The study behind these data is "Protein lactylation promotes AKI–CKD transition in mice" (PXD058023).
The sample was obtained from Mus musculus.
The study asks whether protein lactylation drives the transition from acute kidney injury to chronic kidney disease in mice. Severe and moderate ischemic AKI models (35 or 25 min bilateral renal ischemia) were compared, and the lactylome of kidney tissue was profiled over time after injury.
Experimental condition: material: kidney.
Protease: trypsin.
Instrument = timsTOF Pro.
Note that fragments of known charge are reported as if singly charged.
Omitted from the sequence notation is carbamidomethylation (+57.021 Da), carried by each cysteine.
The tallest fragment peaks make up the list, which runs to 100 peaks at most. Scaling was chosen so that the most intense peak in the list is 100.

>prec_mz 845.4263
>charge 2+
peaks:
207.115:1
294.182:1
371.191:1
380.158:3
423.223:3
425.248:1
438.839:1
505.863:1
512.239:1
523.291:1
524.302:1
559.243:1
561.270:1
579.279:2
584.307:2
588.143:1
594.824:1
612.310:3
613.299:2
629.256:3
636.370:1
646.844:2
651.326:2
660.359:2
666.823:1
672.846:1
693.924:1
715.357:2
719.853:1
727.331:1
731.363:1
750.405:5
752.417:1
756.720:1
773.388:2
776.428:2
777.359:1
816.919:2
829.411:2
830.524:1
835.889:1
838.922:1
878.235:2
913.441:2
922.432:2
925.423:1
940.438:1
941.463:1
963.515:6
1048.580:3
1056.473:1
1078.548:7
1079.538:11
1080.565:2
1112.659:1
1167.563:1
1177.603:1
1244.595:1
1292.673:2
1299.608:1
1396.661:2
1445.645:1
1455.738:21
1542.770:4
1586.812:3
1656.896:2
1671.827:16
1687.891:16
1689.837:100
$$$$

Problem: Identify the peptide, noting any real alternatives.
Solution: FSYK(hib)DNVDLVEFK
Confidence: fairly confident, 90%

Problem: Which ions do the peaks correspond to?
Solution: a2 207.12, y2 294.18, b3-18 380.16, y3 423.22, a4 584.31, b4 612.31, y10^2 646.84, y11-17^2 719.85, b5 727.33, y6 750.41, b7-18 922.43, b7 940.44, y8 963.52, y9 1078.55, y10 1292.67, b11 1396.66, y11 1455.74, y12 1542.77, precursor 1689.84

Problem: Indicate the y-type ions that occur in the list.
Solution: y2, y3, y6, y8, y9, y10, y11 and y12.

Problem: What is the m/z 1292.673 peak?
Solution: That peak, m/z 1292.673, is y10: the last 10 residues (KDNVDLVEFK), charge 1+.